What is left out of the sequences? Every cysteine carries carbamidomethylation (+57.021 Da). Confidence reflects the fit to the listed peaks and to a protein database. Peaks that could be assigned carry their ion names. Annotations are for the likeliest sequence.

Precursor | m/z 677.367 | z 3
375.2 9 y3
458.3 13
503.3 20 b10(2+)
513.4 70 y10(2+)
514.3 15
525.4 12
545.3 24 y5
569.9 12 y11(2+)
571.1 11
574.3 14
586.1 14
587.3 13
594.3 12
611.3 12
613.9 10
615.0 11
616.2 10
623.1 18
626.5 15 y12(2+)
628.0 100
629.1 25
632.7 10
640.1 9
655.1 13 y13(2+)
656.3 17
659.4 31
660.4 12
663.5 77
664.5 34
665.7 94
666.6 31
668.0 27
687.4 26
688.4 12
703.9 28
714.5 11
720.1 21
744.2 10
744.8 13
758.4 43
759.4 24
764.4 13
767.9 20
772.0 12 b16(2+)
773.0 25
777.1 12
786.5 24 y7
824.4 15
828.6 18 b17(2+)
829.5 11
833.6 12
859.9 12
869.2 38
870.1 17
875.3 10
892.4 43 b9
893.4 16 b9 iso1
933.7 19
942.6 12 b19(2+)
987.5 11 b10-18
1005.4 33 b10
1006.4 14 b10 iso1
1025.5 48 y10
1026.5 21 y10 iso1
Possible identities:
- TSEM(ox)SAVGLLPAALQGIDIK 0.90
Elemental formula: C88H152N22O30S; Theoretical neutral mass: 2029.0765 Da; Backbone bonds with an ion: 9 of 19; Protein's organism: Ceratopteris richardii; Neutral mass: 2029.079 Da

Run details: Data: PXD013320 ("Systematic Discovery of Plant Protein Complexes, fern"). Sample source (organism): Ceratopteris richardii. Sample conditions: run type: fraction series; material: frond extract; extract: native extract, size exclusion chromatography. Digestion of the proteins employed trypsin. These spectra were measured on Orbitrap Fusion. Fragments were measured at unit resolution, so match them within 0.5 m/z.